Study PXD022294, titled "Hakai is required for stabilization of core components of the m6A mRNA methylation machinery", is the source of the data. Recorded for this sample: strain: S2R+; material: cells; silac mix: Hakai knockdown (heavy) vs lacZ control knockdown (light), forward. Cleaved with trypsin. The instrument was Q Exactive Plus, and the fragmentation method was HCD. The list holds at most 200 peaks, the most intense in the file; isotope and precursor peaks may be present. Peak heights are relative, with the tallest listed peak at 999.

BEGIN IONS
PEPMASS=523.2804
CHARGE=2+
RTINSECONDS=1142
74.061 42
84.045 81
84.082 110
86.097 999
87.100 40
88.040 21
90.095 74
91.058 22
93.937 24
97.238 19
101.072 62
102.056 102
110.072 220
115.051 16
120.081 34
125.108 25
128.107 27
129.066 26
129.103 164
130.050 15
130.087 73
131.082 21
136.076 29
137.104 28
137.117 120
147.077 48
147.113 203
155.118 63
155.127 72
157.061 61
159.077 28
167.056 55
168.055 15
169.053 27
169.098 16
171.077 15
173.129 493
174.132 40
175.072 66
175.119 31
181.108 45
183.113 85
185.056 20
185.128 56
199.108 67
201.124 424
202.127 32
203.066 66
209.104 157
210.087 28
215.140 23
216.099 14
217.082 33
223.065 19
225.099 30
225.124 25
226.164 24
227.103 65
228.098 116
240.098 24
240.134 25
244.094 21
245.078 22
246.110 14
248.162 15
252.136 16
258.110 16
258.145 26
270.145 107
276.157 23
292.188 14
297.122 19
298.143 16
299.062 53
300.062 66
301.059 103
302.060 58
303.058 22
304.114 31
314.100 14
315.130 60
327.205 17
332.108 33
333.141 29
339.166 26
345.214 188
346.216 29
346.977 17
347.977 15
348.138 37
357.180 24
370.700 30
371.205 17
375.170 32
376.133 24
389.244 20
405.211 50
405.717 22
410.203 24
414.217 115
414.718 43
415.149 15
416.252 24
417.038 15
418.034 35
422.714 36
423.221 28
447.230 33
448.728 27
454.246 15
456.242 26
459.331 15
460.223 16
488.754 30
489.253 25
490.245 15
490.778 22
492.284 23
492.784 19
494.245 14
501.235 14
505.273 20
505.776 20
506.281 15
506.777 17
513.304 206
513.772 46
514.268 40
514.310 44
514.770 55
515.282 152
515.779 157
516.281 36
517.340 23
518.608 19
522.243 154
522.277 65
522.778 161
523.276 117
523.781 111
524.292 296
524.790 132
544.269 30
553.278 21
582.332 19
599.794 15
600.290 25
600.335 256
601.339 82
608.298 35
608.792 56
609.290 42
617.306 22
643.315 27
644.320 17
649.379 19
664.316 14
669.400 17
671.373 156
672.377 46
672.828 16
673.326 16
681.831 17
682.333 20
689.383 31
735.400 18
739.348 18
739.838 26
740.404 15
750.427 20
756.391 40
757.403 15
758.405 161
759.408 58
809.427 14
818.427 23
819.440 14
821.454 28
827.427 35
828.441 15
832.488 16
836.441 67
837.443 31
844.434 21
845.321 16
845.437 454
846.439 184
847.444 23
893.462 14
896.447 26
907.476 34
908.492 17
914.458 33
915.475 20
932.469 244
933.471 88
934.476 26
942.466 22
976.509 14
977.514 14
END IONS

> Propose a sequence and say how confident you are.
1. LSSSASPAPTK: very strong

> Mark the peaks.
74.061: Imm-T | 84.082: Imm-K-NH3 | 86.097: Imm-L/I | 87.100: Imm-L/I iso1 | 129.103: y1-H2O | 130.087: y1-NH3 | 131.082: int(SA-CO) | 147.077: int(SS-CO) | 147.113: y1 | 157.061: int(SS-H2O) | 159.077: int(SA) | 169.098: int(PA) | 173.129: a2 | 174.132: a2 iso1 | 175.072: int(SS) | 183.113: b2-H2O | 199.108: int(PT) | 201.124: b2 | 202.127: b2 iso1 | 228.098: int(SSA-H2O) | 246.110: int(SSA) | 248.162: y2 | 270.145: b3-H2O | 327.205: y3-H2O | 333.141: int(SSSA) | 345.214: y3 | 346.216: y3 iso1 | 357.180: b4-H2O | 370.700: y8-H2O++ | 371.205: y8-H2O++ iso1 | 414.217: y9-H2O++ | 414.718: y9-H2O++ iso1 | 416.252: y4 | 423.221: y9++ | 513.304: y5 | 514.310: y5 iso1 | 514.770: prec-NH3++ | 600.335: y6 | 601.339: y6 iso1 | 671.373: y7 | 672.377: y7 iso1 | 758.405: y8 | 759.408: y8 iso1 | 827.427: y9-H2O | 845.437: y9 | 846.439: y9 iso1 | 847.444: y9 iso2 | 914.458: y10-H2O | 932.469: y10 | 933.471: y10 iso1 | 934.476: y10 iso2

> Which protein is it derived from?
Uncharacterized protein, isoform B (BEST:LD19244, Q9VID9), residues 298 to 308; number of other genes with the same peptide: 2.